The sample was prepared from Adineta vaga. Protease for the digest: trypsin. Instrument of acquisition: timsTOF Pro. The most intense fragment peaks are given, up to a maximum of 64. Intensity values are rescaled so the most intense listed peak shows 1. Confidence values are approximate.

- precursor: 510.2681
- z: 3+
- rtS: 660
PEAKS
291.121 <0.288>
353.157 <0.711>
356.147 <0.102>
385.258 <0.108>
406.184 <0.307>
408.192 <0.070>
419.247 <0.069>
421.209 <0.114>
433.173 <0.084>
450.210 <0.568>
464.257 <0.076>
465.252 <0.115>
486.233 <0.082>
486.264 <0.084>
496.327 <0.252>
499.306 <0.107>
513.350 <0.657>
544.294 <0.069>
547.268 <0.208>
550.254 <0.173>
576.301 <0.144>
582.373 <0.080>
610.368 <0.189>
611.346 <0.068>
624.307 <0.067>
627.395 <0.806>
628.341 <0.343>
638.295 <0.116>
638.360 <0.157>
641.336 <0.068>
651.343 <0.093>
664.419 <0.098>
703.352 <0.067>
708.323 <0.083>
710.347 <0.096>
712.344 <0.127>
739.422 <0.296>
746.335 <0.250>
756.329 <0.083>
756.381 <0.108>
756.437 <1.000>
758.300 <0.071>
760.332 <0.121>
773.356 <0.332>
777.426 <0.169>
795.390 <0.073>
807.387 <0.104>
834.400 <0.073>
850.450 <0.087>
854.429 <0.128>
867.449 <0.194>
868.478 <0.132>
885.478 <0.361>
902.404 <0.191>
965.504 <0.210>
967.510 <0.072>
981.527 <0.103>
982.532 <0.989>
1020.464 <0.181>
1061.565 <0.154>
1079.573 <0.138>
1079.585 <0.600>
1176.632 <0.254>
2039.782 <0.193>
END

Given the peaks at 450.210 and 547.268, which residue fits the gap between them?
A difference of 97.058 is observed; it matches proline (P), residue mass 97.053.

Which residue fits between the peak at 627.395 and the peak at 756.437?
The step is 129.042; glutamate (E) has residue mass 129.043 and matches it.

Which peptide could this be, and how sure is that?
HNTPPPEENPLRK (99%)

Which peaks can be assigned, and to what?
b(3) at 353.157, int PEE at 356.147, int PPPE at 421.209, b(4) at 450.210, y(4)-17 at 496.327, y(4) at 513.350, b(5) at 547.268, int PPPEE at 550.254, y(5)-17 at 610.368, y(5) at 627.395, b(7)-17 at 756.329, y(6) at 756.437, b(7) at 773.356, y(7) at 885.478, b(8) at 902.404, y(8)-17 at 965.504, y(8) at 982.532, y(9)-18 at 1061.565, y(9) at 1079.585, y(10) at 1176.632

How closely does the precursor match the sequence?
+2.0 ppm, based on a calculated m/z of 510.2671.